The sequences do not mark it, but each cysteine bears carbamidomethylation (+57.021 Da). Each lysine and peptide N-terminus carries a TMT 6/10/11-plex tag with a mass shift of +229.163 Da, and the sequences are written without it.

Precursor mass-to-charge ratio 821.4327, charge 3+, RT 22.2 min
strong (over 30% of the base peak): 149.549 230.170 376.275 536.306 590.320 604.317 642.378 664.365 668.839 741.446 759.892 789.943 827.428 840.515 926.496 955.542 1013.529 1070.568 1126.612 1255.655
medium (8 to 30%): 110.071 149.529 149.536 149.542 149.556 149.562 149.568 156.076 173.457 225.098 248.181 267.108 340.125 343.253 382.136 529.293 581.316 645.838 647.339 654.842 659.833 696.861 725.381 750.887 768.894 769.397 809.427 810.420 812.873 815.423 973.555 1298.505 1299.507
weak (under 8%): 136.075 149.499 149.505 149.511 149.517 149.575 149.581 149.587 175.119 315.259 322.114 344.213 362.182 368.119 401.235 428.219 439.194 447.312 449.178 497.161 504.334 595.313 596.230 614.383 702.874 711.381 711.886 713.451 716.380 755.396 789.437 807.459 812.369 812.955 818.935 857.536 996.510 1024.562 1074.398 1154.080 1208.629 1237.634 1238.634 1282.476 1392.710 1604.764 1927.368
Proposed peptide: NGQLVVDN(deam)HEISVYQCK (confident, 99%)
Calculated monoisotopic mass: 2461.2677 Da
Error: +3.5 ppm
Share of listed intensity explained: 69%
From protein: Glyceraldehyde-3-phosphate dehydrogenase, testis-specific (GAPDHS, O14556)
Residues the ladder does not order: none
Peak assignments:
110.071 → imm H
136.075 → imm Y
230.170 → cleaved tag
267.108 → int. HE
344.213 → b(1)
368.119 → int. DN(deam)H
376.275 → y(1)
382.136 → int. N(deam)HE
401.235 → b(2)
497.161 → int. DN(deam)HE
529.293 → b(3)
536.306 → y(2)
595.313 → b(9)-H2O++
604.317 → b(9)++
614.383 → a(4)
642.378 → b(4)
647.339 → y(3)-NH3
659.833 → b(10)-H2O++
664.365 → y(3)
668.839 → b(10)++
696.861 → y(9)++
713.451 → a(5)
716.380 → b(11)-H2O++
725.381 → b(11)++
741.446 → b(5)
759.892 → b(12)-H2O++
768.894 → b(12)++
769.397 → b(12)++ 13C
809.427 → b(13)-H2O++
815.423 → p-H2O+++
827.428 → y(4)
840.515 → b(6)
926.496 → y(5)
955.542 → b(7)
996.510 → y(6)-NH3
1013.529 → y(6)
1070.568 → b(8)
1126.612 → y(7)
1238.634 → y(8)-NH3
1255.655 → y(8)
1392.710 → y(9)
1604.764 → y(11)-H2O

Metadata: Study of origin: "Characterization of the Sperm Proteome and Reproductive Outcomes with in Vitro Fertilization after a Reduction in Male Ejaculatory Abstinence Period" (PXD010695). Sample species: Homo sapiens. Conditions of this sample: material: sperm from semen; clinical group: normal. Protein cleavage by trypsin. Instrument: Orbitrap Fusion, HCD.